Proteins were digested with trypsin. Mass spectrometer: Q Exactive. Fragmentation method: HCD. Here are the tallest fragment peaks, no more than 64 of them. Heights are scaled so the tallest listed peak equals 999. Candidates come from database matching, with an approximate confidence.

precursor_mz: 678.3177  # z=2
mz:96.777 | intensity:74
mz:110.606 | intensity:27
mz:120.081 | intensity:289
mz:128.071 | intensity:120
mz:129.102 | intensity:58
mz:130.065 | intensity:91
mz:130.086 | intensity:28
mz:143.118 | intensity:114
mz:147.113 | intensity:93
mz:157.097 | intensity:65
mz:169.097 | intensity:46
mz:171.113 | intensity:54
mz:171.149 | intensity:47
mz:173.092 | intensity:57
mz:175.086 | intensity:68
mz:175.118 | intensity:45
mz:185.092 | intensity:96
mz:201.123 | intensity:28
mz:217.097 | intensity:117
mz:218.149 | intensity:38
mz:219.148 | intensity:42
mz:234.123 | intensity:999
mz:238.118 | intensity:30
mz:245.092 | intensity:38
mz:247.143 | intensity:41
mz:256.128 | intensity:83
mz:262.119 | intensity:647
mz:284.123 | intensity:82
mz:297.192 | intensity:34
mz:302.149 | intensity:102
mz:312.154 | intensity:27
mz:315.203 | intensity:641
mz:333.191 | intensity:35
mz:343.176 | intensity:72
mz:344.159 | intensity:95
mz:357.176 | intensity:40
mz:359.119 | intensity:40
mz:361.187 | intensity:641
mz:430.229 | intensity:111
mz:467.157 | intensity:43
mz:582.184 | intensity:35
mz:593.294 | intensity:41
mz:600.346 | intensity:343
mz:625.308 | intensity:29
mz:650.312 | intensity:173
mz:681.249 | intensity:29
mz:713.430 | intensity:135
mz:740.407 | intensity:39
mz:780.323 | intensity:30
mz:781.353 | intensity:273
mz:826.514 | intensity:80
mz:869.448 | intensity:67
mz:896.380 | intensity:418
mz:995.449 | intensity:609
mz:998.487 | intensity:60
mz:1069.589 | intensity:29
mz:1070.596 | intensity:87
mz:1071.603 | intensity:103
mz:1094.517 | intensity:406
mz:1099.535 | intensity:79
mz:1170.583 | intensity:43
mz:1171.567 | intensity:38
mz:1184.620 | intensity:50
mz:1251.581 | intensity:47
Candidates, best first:
1. NFVVDMGYDPAK, 99%
Modifications: none
Formula: C61H90N14O19S
Theoretical neutral mass: 1354.6227 Da
Precursor error: -1.4 ppm
Fragment assignments:
y1 +K: 147.113
y2 +A: 218.149
y3 +P: 315.203
y4 +D: 430.229
y5 +Y: 593.294
y6 +G: 650.312
y7 +M: 781.353
y8 +D: 896.380
y9 +V: 995.449
y10 +V: 1094.517
b2 +NF: 262.119
b3 +V: 361.187
y1-H2O: 129.102
y1-NH3: 130.086
y2-NH3: 201.123
y3-H2O: 297.192
b2-NH3: 245.092
b3-H2O: 343.176
b3-NH3: 344.159
a2: 234.123
a3: 333.191
PA internal: 169.097
FV-CO internal: 219.148
FV internal: 247.143
DPA internal: 284.123
DMGY internal: 467.157
imm F: 120.081